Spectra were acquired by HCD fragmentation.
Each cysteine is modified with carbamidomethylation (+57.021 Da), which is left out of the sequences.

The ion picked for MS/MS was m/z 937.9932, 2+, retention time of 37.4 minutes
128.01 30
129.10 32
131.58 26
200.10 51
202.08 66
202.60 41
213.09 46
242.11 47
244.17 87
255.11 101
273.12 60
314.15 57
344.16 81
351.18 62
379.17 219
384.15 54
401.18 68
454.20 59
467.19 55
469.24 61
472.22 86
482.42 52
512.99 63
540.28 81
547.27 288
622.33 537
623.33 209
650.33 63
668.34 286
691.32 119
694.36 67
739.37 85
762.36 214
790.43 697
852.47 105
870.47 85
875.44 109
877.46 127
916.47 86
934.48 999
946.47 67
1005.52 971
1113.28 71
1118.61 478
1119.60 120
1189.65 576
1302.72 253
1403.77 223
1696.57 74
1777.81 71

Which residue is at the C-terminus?
K, lysine.

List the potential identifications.
#1 ASGGAQTLALAGSPAPSGHPK | near certain

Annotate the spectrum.
y1-H2O	129.10
internal-AQ	200.10
internal-SGG	202.08
internal-GSP	242.11
y2	244.17
b4-H2O	255.11
b4	273.12
internal-GGAQ	314.15
b5	344.16
internal-PSGH	379.17
b6-H2O	454.20
b6	472.22
internal-PAPSGH	547.27
y6	622.33
b8-H2O	668.34
b9-H2O	739.37
y8	790.43
b10-H2O	852.47
b10	870.47
y9	877.46
y10-H2O	916.47
y10	934.48
y11	1005.52
y12	1118.61
y13	1189.65
y14	1302.72
y15	1403.77

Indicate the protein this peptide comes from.
Opioid growth factor receptor (OGFR, Q9NZT2), residues 472 to 492.

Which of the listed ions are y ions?
y2, y6, y8, y9, y10, y11, y12, y13, y14 and y15.

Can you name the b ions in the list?
b4, b5, b6 and b10.